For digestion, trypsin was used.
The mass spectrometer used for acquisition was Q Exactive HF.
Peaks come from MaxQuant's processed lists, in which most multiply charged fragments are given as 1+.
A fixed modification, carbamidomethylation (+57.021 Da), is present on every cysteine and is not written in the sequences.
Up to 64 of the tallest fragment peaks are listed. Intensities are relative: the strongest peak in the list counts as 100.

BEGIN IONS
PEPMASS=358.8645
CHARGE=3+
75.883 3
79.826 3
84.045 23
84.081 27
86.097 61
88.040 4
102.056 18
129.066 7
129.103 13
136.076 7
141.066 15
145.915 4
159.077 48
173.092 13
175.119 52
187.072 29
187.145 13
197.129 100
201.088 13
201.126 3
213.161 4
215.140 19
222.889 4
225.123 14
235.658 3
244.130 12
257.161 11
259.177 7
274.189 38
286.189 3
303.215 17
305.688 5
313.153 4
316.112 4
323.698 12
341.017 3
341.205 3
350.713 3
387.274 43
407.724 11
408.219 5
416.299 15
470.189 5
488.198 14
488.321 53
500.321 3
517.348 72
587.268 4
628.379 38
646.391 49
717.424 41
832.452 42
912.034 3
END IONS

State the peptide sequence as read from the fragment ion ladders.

The precursor ion (m/z 358.8645, charge 3+) has a neutral mass of 1073.572 Da.

Series: y; read from: C-terminus; start: water plus a proton (19.018):
y1 175.119: +156.101 = R
y2 303.215: +128.096 = K
y3 416.299: +113.084 = L/I
y4 517.348: +101.049 = T
y5 646.391: +129.043 = E
y6 717.424: +71.033 = A
y7 832.452: +115.028 = D
Between the last y ion and the whole peptide (MH+): 242.13 = a gap (could be E + L/I, or K + N, in either order)

From these steps alone: {242.13}DAETLKR. Mass does not tell L from I, so L stands for either.

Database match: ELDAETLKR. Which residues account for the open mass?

242.13 Da is EL, whose residues add up to 242.127.
The whole peptide comes to 1073.572 Da, against 1073.572 measured.

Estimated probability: 0.99
Assignments: 175.119 [y_1], 303.215 [y_2], 416.299 [y_3], 517.348 [y_4], 259.177 [y_4++], 646.391 [y_5], 323.698 [y_5++], 717.424 [y_6], 832.452 [y_7], 286.189 [y_2-NH3], 500.321 [y_4-NH3], 628.379 [y_5-H2O], 407.724 [y_7-H2O++], 408.219 [y_7-NH3++], 225.123 [b_2-H2O], 102.056 [a_1], 215.140 [a_2], 159.077 [int DA-CO], 173.092 [int AE-CO], 187.072 [int DA], 201.088 [int AE], 84.045 [imm E-H2O], 84.081 [imm K-NH3], 86.097 [imm L/I], 88.040 [imm D]